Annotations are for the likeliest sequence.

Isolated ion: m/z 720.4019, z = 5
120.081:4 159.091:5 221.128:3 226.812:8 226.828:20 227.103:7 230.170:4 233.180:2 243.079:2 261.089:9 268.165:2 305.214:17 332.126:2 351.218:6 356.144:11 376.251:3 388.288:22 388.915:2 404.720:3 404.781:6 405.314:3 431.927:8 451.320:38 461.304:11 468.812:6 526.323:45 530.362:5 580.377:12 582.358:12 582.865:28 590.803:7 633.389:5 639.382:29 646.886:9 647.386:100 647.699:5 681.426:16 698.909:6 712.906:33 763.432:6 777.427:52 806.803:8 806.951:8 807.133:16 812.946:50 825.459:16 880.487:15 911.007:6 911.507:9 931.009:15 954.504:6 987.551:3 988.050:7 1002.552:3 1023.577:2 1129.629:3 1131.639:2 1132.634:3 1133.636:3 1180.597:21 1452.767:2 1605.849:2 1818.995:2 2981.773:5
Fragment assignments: 451.320 y(1), 582.358 y(2), 639.382 y(3), 825.459 y(4), 954.504 y(5), 1180.597 y(7), 590.803 y(7)²⁺, 806.951 y(8)²⁺, 880.487 y(9)²⁺, 931.009 y(10)²⁺, 987.551 y(11)²⁺, 376.251 b(1), 404.781 b(2)²⁺, 468.812 b(3)²⁺, 526.323 b(4)²⁺, 582.865 b(5)²⁺, 647.386 b(6)²⁺, 712.906 b(7)²⁺, 777.427 b(8)²⁺, 812.946 b(9)²⁺, 806.803 b(13)³⁺, 404.720 y(4)-NH3²⁺, 911.007 b(11)-H2O²⁺, 911.507 b(11)-NH3²⁺, 227.103 internal PE, 243.079 internal EM-H2O, 261.089 internal EM, 332.126 internal MEA, 356.144 internal PEE, 530.362 internal K(+304.21)P, 580.377 internal FK(+304.21), 681.426 internal TFK(+304.21), 120.081 imm(F), 159.091 imm(W), 305.214 cleaved tag, 807.133 b(13)³⁺ 13C, 988.050 y(11)²⁺ 13C
ID: (+304.21)-AK(+304.21)QDLEMEALTFK(+304.21)PEEWGMK(+304.21)
Assignment confidence: very high, 99%
PTMs: a TMTpro tag on the N-terminus, a TMTpro tag on K2, a TMTpro tag on K13 and a TMTpro tag on K20 | Elemental formula: C138[13C]28H265N29[15N]8O45S2 | Error: +0.1 ppm | Share of listed intensity explained: 81% | Cleavages seen: 18 of 19 | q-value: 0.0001 | Precursor neutral mass: 3596.973 Da

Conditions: Proteins were digested with trypsin. The instrument in this experiment was Orbitrap Fusion Lumos.